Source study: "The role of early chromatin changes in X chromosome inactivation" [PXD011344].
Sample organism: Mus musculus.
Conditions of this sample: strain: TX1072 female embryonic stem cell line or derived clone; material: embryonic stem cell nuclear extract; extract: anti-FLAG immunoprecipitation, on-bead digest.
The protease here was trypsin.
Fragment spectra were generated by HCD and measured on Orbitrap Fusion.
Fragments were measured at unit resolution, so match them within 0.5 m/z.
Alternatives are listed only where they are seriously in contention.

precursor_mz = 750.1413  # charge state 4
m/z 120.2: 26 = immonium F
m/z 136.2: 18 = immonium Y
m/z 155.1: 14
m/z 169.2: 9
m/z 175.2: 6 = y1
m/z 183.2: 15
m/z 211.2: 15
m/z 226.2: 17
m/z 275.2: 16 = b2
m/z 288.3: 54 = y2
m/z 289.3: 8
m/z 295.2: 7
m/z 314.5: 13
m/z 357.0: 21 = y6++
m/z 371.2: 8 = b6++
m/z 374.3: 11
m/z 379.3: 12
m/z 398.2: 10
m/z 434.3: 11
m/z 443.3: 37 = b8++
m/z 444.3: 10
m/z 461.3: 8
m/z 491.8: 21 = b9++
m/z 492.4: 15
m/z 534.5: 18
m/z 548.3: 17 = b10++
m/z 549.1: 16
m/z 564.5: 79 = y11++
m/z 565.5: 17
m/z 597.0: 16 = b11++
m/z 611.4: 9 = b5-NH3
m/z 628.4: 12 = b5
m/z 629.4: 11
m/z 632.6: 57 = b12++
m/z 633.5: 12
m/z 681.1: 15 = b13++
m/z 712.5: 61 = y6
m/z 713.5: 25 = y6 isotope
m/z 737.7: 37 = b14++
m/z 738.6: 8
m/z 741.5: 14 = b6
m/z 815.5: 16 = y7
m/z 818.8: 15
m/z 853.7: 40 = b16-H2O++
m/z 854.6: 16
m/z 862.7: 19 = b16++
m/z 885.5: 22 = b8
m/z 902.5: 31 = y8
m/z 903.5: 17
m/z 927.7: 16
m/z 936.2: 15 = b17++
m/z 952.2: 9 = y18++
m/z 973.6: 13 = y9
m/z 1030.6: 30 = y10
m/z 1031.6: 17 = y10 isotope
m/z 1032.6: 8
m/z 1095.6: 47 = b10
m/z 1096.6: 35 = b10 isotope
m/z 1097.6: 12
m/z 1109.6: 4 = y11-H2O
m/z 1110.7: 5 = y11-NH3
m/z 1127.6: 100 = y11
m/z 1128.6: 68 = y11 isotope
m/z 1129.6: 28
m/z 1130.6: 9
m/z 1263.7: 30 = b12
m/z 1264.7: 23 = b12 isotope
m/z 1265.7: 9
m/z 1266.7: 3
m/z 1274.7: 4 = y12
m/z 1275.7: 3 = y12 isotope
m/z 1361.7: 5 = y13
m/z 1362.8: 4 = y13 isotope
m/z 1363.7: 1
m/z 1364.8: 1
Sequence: HHPQQLSGPLPAPLYSFPGASCPVLDLR, probability 99%
PTMs: none
Monoisotopic mass: 2996.5331 Da
Bonds covered: 20 of 27
Precursor neutral mass: 2996.536 Da